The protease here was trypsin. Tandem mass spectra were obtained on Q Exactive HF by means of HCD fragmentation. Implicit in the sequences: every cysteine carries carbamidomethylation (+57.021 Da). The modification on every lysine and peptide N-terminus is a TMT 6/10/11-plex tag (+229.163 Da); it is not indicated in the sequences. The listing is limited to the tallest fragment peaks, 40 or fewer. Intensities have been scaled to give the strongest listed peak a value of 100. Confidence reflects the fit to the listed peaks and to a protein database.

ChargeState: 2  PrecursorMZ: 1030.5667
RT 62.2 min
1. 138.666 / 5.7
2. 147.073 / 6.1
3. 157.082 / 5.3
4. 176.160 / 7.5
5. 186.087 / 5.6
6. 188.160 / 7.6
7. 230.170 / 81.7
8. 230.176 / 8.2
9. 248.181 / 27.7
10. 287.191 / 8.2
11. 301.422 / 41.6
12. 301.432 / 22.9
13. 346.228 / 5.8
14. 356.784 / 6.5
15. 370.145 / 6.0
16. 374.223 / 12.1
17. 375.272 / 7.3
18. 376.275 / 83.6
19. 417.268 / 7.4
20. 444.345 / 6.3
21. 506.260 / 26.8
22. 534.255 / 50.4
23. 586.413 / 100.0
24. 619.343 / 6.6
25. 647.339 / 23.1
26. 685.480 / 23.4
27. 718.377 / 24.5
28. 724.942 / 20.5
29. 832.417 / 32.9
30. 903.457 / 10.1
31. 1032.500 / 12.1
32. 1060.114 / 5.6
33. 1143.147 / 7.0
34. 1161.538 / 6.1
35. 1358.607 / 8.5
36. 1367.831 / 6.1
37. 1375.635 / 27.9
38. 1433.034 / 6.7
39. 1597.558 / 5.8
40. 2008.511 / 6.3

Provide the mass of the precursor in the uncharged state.
The value is 2059.119 Da, the product of (m/z − 1.00728) and 2.

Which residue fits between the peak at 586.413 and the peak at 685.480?
Gap: 99.067 | Match: valine (V) | Residue mass: 99.068

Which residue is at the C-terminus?
Lysine (K)

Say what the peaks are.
{"internal AN": 186.09, "tag ion": 230.17, "b1": 287.19, "a2": 346.23, "b2": 374.22, "y1": 376.28, "a3": 506.26, "b3": 534.26, "y3": 586.41, "a4": 619.34, "b4": 647.34, "y4": 685.48, "b5": 718.38, "b6": 832.42, "b7": 903.46, "b8": 1032.50, "b9": 1161.54, "b11-NH3": 1358.61, "b11": 1375.64}

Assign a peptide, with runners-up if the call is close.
{"GSCIANAEEVDVPIK": "90%"}

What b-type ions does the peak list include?
b1, b2, b3, b4, b5, b6, b7, b8, b9 and b11.

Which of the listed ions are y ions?
y1, y3 and y4.

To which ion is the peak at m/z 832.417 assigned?
The ion at m/z 832.417 is b6, corresponding to the first 6 residues (GSCIAN), charge 1+.

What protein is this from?
Ephrin type-B receptor 2 (Ephb2, P54763), residues 224 to 238.